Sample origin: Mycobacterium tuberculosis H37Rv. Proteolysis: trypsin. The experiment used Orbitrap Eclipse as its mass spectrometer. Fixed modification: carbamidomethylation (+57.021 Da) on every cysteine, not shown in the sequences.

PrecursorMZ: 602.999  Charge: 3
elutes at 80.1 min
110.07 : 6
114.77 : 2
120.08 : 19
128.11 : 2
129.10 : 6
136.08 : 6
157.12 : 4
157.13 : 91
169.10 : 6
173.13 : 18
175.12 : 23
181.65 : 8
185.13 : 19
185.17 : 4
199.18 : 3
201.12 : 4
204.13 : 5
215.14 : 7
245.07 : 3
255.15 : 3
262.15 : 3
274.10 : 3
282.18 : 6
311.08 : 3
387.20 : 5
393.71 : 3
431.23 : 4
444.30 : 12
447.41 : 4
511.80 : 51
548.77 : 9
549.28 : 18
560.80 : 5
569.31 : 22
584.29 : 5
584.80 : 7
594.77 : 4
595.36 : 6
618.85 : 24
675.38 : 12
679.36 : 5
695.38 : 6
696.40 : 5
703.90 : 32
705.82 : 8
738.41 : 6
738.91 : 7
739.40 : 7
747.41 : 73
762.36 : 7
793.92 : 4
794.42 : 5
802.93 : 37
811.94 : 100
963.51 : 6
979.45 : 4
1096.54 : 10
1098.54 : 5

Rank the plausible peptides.
AIESGLVDLNVHDLRR
Certainty: confident
Alternative assignments: none close

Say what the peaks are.
811.94: y14^2, 157.13: a2, 747.41: y13^2, 511.80: y8^2, 802.93: y14-H2O^2, 703.90: y12^2, 618.85: y10^2, 175.12: y1, 569.31: y9^2, 185.13: b2, 675.38: y11^2, 444.30: y3, 739.40: y13-NH3^2 M+1, 738.91: y13-NH3^2, 738.41: y13-H2O^2, 110.07: immonium H, 695.38: y12-NH3^2, 679.36: y5-NH3, 560.80: y9-NH3^2, 274.10: internal-ESG

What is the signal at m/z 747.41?
m/z 747.41 is y13^2: the last 13 residues (SGLVDLNVHDLRR), charge 2+.